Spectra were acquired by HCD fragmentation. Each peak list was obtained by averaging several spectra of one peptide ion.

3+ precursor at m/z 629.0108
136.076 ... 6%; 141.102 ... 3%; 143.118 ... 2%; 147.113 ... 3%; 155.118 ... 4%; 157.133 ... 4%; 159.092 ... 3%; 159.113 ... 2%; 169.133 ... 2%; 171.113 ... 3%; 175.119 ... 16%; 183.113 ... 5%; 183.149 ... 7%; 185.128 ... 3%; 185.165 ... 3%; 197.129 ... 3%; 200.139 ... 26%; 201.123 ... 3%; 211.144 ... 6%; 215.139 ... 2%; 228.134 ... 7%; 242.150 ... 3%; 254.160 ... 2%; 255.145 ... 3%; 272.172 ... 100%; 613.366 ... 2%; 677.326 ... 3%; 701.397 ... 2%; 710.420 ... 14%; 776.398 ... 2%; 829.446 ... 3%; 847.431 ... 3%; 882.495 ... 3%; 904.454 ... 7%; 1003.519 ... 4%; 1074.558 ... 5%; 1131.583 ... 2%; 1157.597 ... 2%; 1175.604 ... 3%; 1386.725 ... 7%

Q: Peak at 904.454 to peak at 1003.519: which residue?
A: Delta = 99.065; match: valine (V) (residue mass 99.068).

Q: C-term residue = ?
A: Arginine (R)

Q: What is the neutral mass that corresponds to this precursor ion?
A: 1884.011 Da = 3 × (m/z − 1.00728).

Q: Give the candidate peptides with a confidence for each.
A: NIDYRIEVATPLLDPR, probability 99%

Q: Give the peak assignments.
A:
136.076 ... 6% [immonium Y]; 141.102 ... 3% [n/a]; 143.118 ... 2% [int. VA-CO]; 147.113 ... 3% [n/a]; 155.118 ... 4% [n/a]; 157.133 ... 4% [n/a]; 159.092 ... 3% [n/a]; 159.113 ... 2% [n/a]; 169.133 ... 2% [n/a]; 171.113 ... 3% [int. VA]; 175.119 ... 16% [y_1]; 183.113 ... 5% [n/a]; 183.149 ... 7% [int. PL-CO]; 185.128 ... 3% [n/a]; 185.165 ... 3% [n/a]; 197.129 ... 3% [n/a]; 200.139 ... 26% [a_2]; 201.123 ... 3% [n/a]; 211.144 ... 6% [int. PL]; 215.139 ... 2% [n/a]; 228.134 ... 7% [b_2]; 242.150 ... 3% [n/a]; 254.160 ... 2% [y_2-H2O]; 255.145 ... 3% [y_2-NH3]; 272.172 ... 100% [y_2]; 613.366 ... 2% [y_5]; 677.326 ... 3% [n/a]; 701.397 ... 2% [n/a]; 710.420 ... 14% [y_6]; 776.398 ... 2% [n/a]; 829.446 ... 3% [y_14^2+]; 847.431 ... 3% [n/a]; 882.495 ... 3% [n/a]; 904.454 ... 7% [b_7]; 1003.519 ... 4% [b_8]; 1074.558 ... 5% [b_9]; 1131.583 ... 2% [n/a]; 1157.597 ... 2% [b_10-H2O]; 1175.604 ... 3% [b_10]; 1386.725 ... 7% [n/a]